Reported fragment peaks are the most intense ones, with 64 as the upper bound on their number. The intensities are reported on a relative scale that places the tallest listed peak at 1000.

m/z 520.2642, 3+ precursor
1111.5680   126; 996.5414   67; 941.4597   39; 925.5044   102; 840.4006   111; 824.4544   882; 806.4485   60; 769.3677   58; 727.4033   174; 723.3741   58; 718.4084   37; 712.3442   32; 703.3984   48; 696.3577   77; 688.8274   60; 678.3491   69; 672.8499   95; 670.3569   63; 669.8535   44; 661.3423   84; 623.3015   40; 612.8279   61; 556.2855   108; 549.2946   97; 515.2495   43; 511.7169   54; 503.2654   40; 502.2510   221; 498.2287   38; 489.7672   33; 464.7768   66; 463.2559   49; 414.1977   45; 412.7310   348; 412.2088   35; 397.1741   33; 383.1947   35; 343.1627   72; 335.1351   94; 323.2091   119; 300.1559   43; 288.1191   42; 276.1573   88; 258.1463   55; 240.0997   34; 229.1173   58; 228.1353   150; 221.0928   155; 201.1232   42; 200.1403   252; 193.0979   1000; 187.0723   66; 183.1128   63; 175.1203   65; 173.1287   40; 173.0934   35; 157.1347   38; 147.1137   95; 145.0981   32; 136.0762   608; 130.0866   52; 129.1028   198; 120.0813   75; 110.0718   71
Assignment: GYNLDATPPKPEEK [high]
Chemical formula: C69H107N17O24
Precursor error: +2.1 ppm
Intensity explained: 80%
Bonds covered: 10 of 13
Organism: Nitratidesulfovibrio vulgaris
Order not fixed by the main ion series: G1-Y2, P9-K10, P11-E12
Interpreted peaks: 147.1137 is y1 +K, 276.1573 is y2 +E, 502.2510 is y4 +PE, 727.4033 is y6 +PK, 824.4544 is y7 +P, 412.7310 is y7^2+, 925.5044 is y8 +T, 463.2559 is y8^2+, 996.5414 is y9 +A, 1111.5680 is y10 +D, 556.2855 is y10^2+, 612.8279 is y11^2+ +L, 669.8535 is y12^2+ +N, 221.0928 is b2 +GY, 335.1351 is b3 +N, 129.1028 is y1-H2O, 130.0866 is y1-NH3, 258.1463 is y2-H2O, 806.4485 is y7-H2O, 489.7672 is y9-H2O^2+, 661.3423 is y12-NH3^2+, 193.0979 is a2, 145.0981 is internal AT-CO, 173.0934 is internal AT, 187.0723 is internal DA, 200.1403 is internal NL-CO, 201.1232 is internal LD-CO, 228.1353 is internal NL, 229.1173 is internal LD, 288.1191 is internal DAT, 300.1559 is internal LDA, 323.2091 is internal PPK, 343.1627 is internal NLD, 414.1977 is internal NLDA, 678.3491 is internal PPKPEE, 136.0762 is immonium Y, 670.3569 is y12^2+ isotope

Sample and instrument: The study covers Nitratidesulfovibrio vulgaris str. Hildenborough and Methanococcus maripaludis S2. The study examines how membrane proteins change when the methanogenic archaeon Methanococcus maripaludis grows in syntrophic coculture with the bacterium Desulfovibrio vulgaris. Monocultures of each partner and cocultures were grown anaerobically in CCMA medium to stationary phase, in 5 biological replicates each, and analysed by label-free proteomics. Experimental condition: material: whole cells; medium: CCMA medium, anaerobic, 37 °C; time: stationary phase. Digestion of the proteins employed trypsin. MS/MS on Orbitrap Exploris 480, fragmentation by HCD.